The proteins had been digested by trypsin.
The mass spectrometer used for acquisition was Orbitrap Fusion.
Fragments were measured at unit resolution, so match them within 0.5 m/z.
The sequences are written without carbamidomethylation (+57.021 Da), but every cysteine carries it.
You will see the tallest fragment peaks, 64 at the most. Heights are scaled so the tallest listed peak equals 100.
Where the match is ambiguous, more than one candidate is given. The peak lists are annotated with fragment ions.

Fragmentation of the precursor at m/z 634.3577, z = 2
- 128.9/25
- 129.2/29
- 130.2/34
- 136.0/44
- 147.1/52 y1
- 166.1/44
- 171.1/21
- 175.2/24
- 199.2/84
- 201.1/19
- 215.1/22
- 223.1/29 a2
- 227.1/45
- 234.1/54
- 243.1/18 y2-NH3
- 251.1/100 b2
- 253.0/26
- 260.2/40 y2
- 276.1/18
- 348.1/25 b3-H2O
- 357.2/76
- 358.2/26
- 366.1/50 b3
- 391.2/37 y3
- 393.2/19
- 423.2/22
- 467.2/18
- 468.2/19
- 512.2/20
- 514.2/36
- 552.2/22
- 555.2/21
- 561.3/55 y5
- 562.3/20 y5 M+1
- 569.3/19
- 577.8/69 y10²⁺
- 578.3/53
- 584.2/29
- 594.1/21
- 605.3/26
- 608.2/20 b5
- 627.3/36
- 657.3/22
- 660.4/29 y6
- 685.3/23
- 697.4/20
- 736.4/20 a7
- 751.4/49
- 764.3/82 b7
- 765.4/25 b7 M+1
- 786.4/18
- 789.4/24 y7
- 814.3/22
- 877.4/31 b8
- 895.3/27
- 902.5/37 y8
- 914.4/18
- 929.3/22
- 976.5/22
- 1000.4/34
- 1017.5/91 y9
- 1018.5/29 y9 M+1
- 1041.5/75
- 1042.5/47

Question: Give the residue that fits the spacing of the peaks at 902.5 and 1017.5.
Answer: Peak-to-peak difference 115.0; matches aspartate (D), residue mass 115.0.

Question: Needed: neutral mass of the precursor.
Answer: The expression (m/z − 1.00728) × 2 evaluates to 1266.701 Da.

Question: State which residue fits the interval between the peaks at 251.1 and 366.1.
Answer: Peak-to-peak difference 115.0; matches aspartate (D), residue mass 115.0.

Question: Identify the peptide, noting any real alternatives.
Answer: {"LHDLEVGLMLK": "99%"}

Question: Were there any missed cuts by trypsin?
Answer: None present.

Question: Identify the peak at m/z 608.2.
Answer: At m/z 608.2 the ion is b5, which denotes the first 5 residues (LHDLE), charge 1+.

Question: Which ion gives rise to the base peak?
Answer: m/z 251.1 is identified as b2, representing the first 2 residues (LH), charge 1+.

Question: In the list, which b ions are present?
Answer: b2, b3, b5, b7 and b8.